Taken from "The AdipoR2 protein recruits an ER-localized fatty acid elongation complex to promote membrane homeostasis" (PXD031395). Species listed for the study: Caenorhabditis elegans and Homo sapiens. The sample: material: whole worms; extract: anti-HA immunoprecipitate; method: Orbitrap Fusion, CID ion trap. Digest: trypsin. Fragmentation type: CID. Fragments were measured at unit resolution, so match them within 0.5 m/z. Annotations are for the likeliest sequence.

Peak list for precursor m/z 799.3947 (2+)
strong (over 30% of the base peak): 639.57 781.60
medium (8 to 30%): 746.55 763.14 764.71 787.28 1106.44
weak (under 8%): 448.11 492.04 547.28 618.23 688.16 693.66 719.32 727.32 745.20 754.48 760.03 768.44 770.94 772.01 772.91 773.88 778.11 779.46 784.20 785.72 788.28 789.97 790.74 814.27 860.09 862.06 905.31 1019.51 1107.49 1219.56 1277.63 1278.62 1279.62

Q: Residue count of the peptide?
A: The peptide is 15 residues long.

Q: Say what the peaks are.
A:
* 448.11 = y4
* 547.28 = y5
* 618.23 = y6
* 719.32 = y7
* 905.31 = y8
* 1019.51 = y9
* 1106.44 = y10
* 727.32 = y13++
* 492.04 = b5
* 1107.49 = y10 isotope

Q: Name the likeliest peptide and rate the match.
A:
1) SGSFLSNWTAVSDVK, 99%

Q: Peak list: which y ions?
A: y4, y5, y6, y7, y8, y9, y10 and y13.

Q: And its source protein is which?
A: Probable enoyl-CoA hydratase, mitochondrial (ech-6, P34559, Caenorhabditis elegans), residues 111 to 125.